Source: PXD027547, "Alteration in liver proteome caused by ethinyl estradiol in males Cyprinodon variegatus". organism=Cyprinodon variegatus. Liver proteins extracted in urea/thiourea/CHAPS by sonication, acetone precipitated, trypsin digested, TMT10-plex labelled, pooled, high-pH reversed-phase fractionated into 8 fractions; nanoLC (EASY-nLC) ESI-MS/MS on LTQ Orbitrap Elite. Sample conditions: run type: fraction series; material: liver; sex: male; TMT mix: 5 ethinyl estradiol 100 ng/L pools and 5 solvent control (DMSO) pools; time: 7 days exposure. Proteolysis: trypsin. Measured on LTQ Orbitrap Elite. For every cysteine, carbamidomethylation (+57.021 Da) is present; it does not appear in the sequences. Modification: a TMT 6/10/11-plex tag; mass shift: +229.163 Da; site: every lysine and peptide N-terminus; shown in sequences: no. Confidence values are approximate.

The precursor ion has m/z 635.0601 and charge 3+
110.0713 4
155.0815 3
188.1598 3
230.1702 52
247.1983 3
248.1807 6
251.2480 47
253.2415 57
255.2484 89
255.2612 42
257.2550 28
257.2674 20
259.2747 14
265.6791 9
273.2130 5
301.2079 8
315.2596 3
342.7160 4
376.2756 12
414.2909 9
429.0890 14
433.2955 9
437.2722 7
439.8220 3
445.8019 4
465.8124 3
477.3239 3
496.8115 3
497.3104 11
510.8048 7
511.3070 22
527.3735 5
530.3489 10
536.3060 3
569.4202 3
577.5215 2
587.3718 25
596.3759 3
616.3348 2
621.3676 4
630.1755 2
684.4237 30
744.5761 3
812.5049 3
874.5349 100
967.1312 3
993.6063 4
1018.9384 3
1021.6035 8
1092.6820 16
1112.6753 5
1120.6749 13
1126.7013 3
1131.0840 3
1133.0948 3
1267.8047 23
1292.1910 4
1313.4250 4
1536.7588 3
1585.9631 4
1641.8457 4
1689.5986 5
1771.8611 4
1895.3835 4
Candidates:
* KATDFVVPGPGK	0.98
PTMs: only the fixed ones | Elemental formula: C80[13C]12H150N17[15N]3O22 | Calculated monoisotopic mass: 1902.1547 Da | Precursor error: +2.0 ppm | Intensity explained: 39% | Species: Cyprinodon variegatus | Peptide ends: one end was not made by the enzyme | Order not fixed by the main ion series: K1-D4
Assignments:
| m/z | ion |
|---|---|
| 376.2756 | y1+ |
| 433.2955 | y2+ |
| 530.3489 | y3+ |
| 265.6791 | y3++ |
| 587.3718 | y4+ |
| 684.4237 | y5+ |
| 342.7160 | y5++ |
| 874.5349 | b4+ |
| 1021.6035 | b5+ |
| 511.3070 | b5++ |
| 1120.6749 | b6+ |
| 993.6063 | a5+ |
| 1092.6820 | a6+ |
| 230.1702 | intact tag |